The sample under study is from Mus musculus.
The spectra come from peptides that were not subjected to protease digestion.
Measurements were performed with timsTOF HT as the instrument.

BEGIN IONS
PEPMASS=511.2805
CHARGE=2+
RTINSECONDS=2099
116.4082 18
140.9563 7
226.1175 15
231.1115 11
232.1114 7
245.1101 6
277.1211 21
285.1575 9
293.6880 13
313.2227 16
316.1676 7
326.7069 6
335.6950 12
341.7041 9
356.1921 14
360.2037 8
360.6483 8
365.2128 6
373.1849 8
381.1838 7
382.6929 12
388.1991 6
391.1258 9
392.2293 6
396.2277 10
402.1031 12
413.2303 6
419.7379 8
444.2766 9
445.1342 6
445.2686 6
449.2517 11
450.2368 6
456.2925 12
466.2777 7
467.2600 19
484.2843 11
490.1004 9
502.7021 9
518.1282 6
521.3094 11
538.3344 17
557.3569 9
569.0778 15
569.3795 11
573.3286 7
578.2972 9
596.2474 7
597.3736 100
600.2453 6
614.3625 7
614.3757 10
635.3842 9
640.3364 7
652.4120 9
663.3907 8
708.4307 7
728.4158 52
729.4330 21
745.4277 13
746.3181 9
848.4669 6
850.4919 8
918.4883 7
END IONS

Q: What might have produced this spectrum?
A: NGLKALMQF [near certain]

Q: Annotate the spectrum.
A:
- y2-NH3, 277.1211
- b3, 285.1575
- int. LKA, 313.2227
- int. ALM, 316.1676
- b4-NH3, 396.2277
- b8-H2O²⁺, 419.7379
- a5, 456.2925
- b5-H2O, 466.2777
- b5-NH3, 467.2600
- b5, 484.2843
- a6, 569.3795
- b6, 597.3736
- b7, 728.4158
- y7, 850.4919

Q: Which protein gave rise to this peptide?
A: E3 ubiquitin-protein ligase UBR1 (Ubr1, O70481), residues 1357 to 1365.